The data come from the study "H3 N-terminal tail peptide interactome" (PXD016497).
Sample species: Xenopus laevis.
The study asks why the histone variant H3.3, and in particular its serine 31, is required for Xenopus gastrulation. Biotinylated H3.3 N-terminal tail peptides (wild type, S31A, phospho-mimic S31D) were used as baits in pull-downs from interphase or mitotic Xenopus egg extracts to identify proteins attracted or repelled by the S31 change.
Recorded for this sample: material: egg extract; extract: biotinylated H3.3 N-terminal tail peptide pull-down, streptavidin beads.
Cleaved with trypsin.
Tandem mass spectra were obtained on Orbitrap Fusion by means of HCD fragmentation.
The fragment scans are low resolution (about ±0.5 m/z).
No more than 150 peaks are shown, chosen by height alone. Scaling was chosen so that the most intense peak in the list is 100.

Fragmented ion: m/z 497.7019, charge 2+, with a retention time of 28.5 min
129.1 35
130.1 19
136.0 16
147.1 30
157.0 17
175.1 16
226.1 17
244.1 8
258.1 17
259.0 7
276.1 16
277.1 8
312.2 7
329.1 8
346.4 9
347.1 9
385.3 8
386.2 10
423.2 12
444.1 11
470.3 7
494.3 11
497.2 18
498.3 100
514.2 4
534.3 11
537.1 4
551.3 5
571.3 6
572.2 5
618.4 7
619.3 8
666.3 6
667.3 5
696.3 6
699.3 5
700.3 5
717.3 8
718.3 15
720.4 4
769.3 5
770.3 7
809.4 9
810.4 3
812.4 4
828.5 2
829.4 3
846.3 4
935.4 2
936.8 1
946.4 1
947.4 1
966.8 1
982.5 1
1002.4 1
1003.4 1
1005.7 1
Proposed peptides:
1) [Gln->pyro-Glu]-QNCDQFEK, 0.99
Theoretical neutral mass: 993.3862 Da | Share of listed intensity explained: 30% | Cleavages seen: 6 of 7 | Precursor neutral mass: 993.389 Da | Residues the ladder does not order: Q1-N2
Assigned peaks: 129.1 [y1-18] | 147.1 [y1] | 226.1 [b2] | 276.1 [y2] | 312.2 [b3-17] | 329.1 [b3] | 385.3 [y6^2+] | 423.2 [y3] | 444.1 [b4] | 534.3 [y4-17] | 551.3 [y4] | 666.3 [y5] | 769.3 [y6]